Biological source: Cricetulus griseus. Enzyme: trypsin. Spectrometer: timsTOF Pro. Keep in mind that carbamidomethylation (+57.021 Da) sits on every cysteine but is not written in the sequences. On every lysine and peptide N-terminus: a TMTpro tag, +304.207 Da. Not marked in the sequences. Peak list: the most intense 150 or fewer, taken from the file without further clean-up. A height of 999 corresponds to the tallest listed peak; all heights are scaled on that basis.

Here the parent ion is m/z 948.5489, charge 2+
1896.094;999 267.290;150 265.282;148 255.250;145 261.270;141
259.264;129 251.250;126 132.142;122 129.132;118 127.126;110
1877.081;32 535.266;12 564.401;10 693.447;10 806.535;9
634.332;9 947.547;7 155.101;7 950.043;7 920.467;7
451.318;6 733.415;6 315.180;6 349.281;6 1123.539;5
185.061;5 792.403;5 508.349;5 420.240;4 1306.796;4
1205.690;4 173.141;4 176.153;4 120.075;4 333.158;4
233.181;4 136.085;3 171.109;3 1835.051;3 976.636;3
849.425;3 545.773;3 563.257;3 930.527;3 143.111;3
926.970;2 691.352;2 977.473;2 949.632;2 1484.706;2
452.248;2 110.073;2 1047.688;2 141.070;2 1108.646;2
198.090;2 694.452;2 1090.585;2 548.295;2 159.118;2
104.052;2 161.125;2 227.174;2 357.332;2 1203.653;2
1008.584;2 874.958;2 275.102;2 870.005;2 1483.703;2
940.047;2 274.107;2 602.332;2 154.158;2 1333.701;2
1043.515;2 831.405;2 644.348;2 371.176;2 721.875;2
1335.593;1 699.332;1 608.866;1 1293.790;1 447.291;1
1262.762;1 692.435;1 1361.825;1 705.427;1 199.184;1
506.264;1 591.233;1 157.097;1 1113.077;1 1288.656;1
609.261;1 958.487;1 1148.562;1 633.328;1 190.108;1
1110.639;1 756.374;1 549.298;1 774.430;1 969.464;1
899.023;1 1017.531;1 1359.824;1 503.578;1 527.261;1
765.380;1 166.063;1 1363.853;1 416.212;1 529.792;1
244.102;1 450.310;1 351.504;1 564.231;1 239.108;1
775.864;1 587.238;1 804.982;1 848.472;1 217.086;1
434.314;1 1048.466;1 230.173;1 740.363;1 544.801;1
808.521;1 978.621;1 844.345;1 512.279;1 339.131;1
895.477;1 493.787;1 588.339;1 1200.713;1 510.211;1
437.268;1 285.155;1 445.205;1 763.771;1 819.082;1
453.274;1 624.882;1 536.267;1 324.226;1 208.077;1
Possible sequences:
  DDVGTGAGLLEIK [60%]
  something unlisted [40%]
Observed mass: 1895.083 Da
Assignments: y1 = 451.318; y2 = 564.401; y3 = 693.447; y4 = 806.535; y6 = 976.636; y7 = 1047.688; y10 = 1262.762; y11 = 1361.825; b1 = 420.240; b2 = 535.266; b3 = 634.332; b4 = 691.352; b5 = 792.403; b6 = 849.425; b7 = 920.467; b8 = 977.473; b9 = 1090.585; b10 = 1203.653; b6-H2O = 831.405; p-NH3(2+) = 940.047; p = 1896.094; reporter = 127.126; reporter = 129.132; reporter = 132.142; b2+i = 536.267; y3+i = 694.452